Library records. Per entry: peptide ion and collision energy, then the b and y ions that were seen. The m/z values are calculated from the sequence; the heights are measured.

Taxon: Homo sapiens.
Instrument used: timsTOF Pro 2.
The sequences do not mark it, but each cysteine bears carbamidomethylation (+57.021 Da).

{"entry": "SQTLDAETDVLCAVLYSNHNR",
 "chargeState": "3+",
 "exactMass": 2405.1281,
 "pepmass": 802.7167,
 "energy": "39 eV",
 "mz": [289.1619, 317.1456, 395.6832, 426.2208, 430.2296, 540.2637, 627.2958, 673.8353, 790.3591, 831.4069, 895.9282, 903.4431, 931.4467, 961.4109, 988.9601, 1002.5115, 1045.5022, 1073.5487, 1096.0260, 1233.5793, 1346.6633, 1560.7588],
 "rel_int": [65, 38, 65, 42, 19, 56, 79, 100, 46, 81, 37, 33, 81, 43, 34, 24, 69, 11, 32, 36, 38, 11],
 "annotation": ["y2", "b3", "y6++", "y3", "b4", "y4", "y5", "y11++", "y6", "y14++", "y15++", "y7", "y16++", "b9", "y17++", "y8", "y18++", "y9", "y19++", "y10", "y11", "y13"]}

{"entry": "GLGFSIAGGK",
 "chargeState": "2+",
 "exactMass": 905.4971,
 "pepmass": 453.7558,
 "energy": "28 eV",
 "mz": [332.1928, 445.2769, 532.3090, 679.3774, 736.3988, 760.3988],
 "rel_int": [38, 50, 30, 37, 100, 28],
 "annotation": ["y4", "y5", "y6", "y7", "y8", "b9"]}

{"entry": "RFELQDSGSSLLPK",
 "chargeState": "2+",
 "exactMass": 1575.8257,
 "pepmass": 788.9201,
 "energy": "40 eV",
 "mz": [244.1656, 357.2496, 433.2194, 644.3978, 674.3621, 701.4192, 788.4512, 789.3890, 933.4424, 1020.4745, 1107.5065, 1144.6208, 1220.5906, 1333.6747],
 "rel_int": [59, 100, 76, 60, 40, 41, 79, 44, 39, 41, 48, 49, 43, 35],
 "annotation": ["y2", "y3", "b3", "y6", "b5", "y7", "y8", "b6", "b8", "b9", "b10", "y11", "b11", "b12"]}

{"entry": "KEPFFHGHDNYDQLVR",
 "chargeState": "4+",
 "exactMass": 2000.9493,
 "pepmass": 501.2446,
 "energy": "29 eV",
 "mz": [387.2714, 393.7003, 502.2660, 515.3300, 548.2540, 605.2755, 608.7889, 630.3569, 686.8071, 793.4203, 824.3868, 1022.4902, 1216.5706],
 "rel_int": [85, 48, 35, 100, 55, 41, 50, 38, 20, 42, 24, 28, 19],
 "annotation": ["y3", "b6++", "b4", "y4", "b9++", "b10++", "y10++", "y5", "b11++", "y6", "y13++", "y8", "y10"]}

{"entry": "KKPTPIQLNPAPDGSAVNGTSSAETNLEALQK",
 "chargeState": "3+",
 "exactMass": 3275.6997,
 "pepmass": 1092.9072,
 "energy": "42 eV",
 "mz": [275.1714, 459.2926, 559.3400, 588.3351, 700.8984, 781.8865, 857.9780, 914.9995, 994.0340, 1020.6201, 1037.5500, 1203.6216],
 "rel_int": [83, 70, 34, 100, 64, 95, 59, 62, 70, 45, 83, 23],
 "annotation": ["y2", "y4", "b10++", "y5", "b13++", "y15++", "b17++", "b18++", "b20++", "b9", "b21++", "y11"]}

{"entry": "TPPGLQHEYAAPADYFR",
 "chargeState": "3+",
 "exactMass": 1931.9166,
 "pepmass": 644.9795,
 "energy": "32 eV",
 "mz": [296.1605, 384.6874, 485.2507, 600.2776, 671.3148, 731.3835, 768.3675, 819.3890, 839.4046, 867.9153, 910.4418, 1023.4894, 1073.5051, 1165.5636, 1202.5476],
 "rel_int": [93, 100, 71, 32, 50, 62, 85, 79, 80, 65, 32, 49, 43, 52, 25],
 "annotation": ["b3", "y6++", "y3", "y4", "y5", "b7", "y6", "y14++", "y7", "y15++", "y8", "b9", "y9", "b11", "y10"]}

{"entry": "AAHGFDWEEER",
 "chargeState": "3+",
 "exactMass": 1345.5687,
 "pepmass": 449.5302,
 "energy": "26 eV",
 "mz": [280.1404, 304.1616, 337.1619, 433.2041, 484.2303, 562.2467, 599.2573, 785.3365],
 "rel_int": [48, 59, 55, 88, 72, 85, 100, 52],
 "annotation": ["b3", "y2", "b4", "y3", "b5", "y4", "b6", "b7"]}

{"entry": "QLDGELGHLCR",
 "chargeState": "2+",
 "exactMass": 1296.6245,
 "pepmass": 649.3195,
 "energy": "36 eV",
 "mz": [335.1496, 357.1768, 448.2337, 585.2926, 642.3140, 755.3981, 850.4053, 884.4407, 941.4622, 1056.4891, 1169.5731],
 "rel_int": [30, 15, 34, 7, 67, 28, 13, 32, 31, 100, 20],
 "annotation": ["y2", "b3", "y3", "y4", "y5", "y6", "b8", "y7", "y8", "y9", "y10"]}

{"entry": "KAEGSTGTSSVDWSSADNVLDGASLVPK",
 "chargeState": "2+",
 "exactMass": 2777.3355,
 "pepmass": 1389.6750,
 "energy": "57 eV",
 "mz": [329.1819, 671.4086, 786.4356, 819.3843, 899.5197, 1005.4847, 1112.6310, 1120.5117, 1393.6230],
 "rel_int": [100, 89, 74, 98, 49, 59, 81, 91, 93],
 "annotation": ["b3", "y7", "y8", "b9", "y9", "b11", "y11", "b12", "b14"]}

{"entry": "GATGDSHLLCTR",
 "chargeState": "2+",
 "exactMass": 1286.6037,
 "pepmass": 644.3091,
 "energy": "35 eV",
 "mz": [436.1973, 489.1940, 549.2814, 662.3654, 739.3369, 799.4243, 886.4564, 1058.5048],
 "rel_int": [77, 88, 93, 28, 26, 100, 53, 68],
 "annotation": ["y3", "b6", "y4", "y5", "b8", "y6", "y7", "y9"]}

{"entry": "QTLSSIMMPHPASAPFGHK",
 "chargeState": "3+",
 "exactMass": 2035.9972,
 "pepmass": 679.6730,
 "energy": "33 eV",
 "mz": [517.2617, 573.2961, 585.3143, 638.8164, 704.3367, 743.3835, 760.8787, 804.3947, 814.4206, 847.9107, 848.9129, 877.4236, 911.4734, 945.9531, 1048.5323],
 "rel_int": [50, 96, 72, 50, 69, 83, 100, 63, 62, 91, 83, 73, 57, 85, 51],
 "annotation": ["b5", "y11++", "y5", "y12++", "y13++", "y7", "y14++", "y15++", "y8", "y16++", "b16++", "b17++", "y9", "b18++", "y10"]}

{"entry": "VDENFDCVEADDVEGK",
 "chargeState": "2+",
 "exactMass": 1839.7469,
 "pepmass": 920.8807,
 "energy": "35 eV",
 "mz": [458.1881, 547.2722, 605.2566, 662.2991, 720.2835, 733.3363, 862.3788, 880.3141, 961.4473, 979.3826, 1108.4252, 1121.4779, 1179.4623, 1236.5049, 1294.4893, 1383.5732, 1497.6162, 1508.5846, 1694.6487],
 "rel_int": [36, 44, 100, 14, 48, 41, 24, 39, 33, 59, 30, 33, 31, 67, 20, 47, 47, 52, 17],
 "annotation": ["b4", "y5", "b5", "y6", "b6", "y7", "y8", "b7", "y9", "b8", "b9", "y10", "b10", "y11", "b11", "y12", "y13", "b13", "b15"]}